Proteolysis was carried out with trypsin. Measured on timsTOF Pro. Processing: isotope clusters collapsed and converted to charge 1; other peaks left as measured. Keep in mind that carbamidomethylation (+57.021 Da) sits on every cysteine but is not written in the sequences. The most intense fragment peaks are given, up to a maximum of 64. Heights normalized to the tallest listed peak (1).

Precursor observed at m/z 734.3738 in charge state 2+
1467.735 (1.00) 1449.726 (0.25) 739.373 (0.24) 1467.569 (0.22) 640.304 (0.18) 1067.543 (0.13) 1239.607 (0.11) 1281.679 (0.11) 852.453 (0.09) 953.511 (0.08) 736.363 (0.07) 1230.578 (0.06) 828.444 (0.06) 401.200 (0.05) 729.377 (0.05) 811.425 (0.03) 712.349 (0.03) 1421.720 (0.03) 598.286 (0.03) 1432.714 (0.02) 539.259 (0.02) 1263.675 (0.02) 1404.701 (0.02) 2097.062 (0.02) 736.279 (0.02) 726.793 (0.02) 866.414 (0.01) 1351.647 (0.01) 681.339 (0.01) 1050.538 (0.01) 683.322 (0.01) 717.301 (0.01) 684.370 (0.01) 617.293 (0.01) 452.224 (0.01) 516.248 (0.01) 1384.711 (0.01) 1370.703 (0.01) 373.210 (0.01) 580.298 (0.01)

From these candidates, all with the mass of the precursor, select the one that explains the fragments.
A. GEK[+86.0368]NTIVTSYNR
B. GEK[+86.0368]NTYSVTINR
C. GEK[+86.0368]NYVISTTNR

Candidate A. Matched b and y ion counts: 11 for A, 5 for B and 4 for C.

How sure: 90%
Fragment matches: 373.210 is a3, 401.200 is b3, 452.224 is y3, 539.259 is y4, 598.286 is b5-18, 640.304 is y5, 712.349 is b6-17, 729.377 is b6, 739.373 is y6, 811.425 is b7-17, 828.444 is b7, 852.453 is y7, 953.511 is y8, 1067.543 is y9, 1263.675 is y10-18, 1281.679 is y10, 1467.735 is precursor